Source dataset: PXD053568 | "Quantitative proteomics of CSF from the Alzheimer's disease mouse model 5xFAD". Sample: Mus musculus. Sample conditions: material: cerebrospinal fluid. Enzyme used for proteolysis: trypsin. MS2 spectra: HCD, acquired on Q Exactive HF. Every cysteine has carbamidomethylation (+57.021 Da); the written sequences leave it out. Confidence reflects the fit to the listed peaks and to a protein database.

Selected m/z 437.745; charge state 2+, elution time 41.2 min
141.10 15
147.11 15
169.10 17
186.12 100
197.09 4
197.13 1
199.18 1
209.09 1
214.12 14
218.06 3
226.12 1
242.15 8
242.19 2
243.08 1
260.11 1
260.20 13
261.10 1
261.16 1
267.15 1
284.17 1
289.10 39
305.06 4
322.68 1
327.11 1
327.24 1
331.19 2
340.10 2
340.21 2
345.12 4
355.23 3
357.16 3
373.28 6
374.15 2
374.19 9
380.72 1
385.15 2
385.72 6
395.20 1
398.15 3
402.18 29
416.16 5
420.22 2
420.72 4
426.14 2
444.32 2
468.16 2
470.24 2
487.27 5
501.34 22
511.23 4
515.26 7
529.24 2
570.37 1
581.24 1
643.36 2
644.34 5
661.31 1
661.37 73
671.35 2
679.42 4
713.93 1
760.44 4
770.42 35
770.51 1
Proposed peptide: NVCGALIK
Reliability: 99%
Modified residues: only the fixed ones
Elemental formula: C37H67N11O11S
Calculated mass: 873.4742 Da
Matched intensity: 68%
Bonds covered: 7 of 7
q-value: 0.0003
Taxon: Mus musculus
Identified fragments:
| m/z | ion |
|---|---|
| 147.11 | y1+ |
| 186.12 | a2+ |
| 197.09 | b2-NH3+ |
| 214.12 | b2+ |
| 218.06 | int(CG) |
| 242.15 | int(GAL) |
| 242.19 | y2-H2O+ |
| 260.11 | int(VC) |
| 260.20 | y2+ |
| 289.10 | int(CGA) |
| 322.68 | y6-NH3++ |
| 331.19 | y6++ |
| 355.23 | int(GALI) |
| 373.28 | y3+ |
| 374.15 | b3+ |
| 380.72 | y7++ |
| 402.18 | int(CGAL) |
| 444.32 | y4+ |
| 501.34 | y5+ |
| 644.34 | y6-NH3+ |
| 661.37 | y6+ |
| 760.44 | y7+ |